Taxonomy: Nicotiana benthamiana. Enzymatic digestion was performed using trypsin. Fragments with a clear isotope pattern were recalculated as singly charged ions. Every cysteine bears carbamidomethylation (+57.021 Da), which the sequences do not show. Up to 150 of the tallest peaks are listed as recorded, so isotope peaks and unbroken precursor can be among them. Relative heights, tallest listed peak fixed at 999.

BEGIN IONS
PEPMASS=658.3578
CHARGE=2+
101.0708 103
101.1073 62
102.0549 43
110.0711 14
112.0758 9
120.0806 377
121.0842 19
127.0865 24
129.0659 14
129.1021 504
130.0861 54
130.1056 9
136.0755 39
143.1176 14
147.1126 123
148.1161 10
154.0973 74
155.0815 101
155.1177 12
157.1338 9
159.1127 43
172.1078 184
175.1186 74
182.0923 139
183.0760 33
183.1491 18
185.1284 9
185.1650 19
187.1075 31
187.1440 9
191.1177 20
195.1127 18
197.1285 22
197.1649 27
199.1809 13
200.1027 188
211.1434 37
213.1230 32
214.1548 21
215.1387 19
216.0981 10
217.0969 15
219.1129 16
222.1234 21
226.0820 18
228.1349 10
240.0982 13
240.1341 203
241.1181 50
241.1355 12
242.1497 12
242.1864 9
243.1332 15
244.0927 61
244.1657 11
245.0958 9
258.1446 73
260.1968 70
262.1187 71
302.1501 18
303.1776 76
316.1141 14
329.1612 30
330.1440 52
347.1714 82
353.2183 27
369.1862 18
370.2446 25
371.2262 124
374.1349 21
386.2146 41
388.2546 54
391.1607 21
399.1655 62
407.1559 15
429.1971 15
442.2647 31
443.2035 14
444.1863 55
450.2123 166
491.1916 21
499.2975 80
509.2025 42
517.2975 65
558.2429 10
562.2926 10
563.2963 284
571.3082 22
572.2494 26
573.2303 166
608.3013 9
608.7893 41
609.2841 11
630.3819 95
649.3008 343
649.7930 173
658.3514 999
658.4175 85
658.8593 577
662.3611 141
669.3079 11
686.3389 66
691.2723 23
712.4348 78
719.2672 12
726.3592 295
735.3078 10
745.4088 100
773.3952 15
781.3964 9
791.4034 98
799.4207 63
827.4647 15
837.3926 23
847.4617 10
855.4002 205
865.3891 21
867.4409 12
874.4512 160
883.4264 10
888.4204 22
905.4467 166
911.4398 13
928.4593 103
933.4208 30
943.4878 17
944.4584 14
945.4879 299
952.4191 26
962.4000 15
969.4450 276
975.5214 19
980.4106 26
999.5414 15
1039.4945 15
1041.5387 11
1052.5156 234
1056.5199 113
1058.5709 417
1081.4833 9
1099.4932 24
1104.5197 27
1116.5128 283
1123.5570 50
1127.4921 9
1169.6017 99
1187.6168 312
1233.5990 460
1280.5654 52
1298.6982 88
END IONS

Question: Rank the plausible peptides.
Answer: KELAEDIEQLK
Estimated probability: 0.99

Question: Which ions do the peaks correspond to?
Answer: immonium Q at 101.07 | a1 at 101.11 | immonium E at 102.05 | y1-H2O at 129.10 | y1-NH3 at 130.09 | y1-H2O isotope at 130.11 | y1 at 147.11 | y1 isotope at 148.12 | b2-H2O at 240.13 | b2-NH3 at 241.12 | b2-H2O isotope at 241.14 | y2-H2O at 242.19 | b2 at 258.14 | y2 at 260.20 | int(AED) at 316.11 | b3-H2O at 353.22 | y3-H2O at 370.24 | b3 at 371.23 | y3 at 388.25 | int(LAED) at 429.20 | b4 at 442.26 | y4 at 517.30 | b5 at 571.31 | y5 at 630.38 | b6-NH3 at 669.31 | b6 at 686.34 | y6 at 745.41 | b7 at 799.42 | y7 at 874.45 | b8-NH3 at 911.44 | b8 at 928.46 | y8 at 945.49 | b9-NH3 at 1039.49 | y9-NH3 at 1041.54 | b9 at 1056.52 | y9 at 1058.57 | b10 at 1169.60 | y10 at 1187.62

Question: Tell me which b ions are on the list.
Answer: b2, b3, b4, b5, b6, b7, b8, b9 and b10.

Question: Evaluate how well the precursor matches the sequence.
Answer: -1.6 ppm, based on a calculated m/z of 658.3588.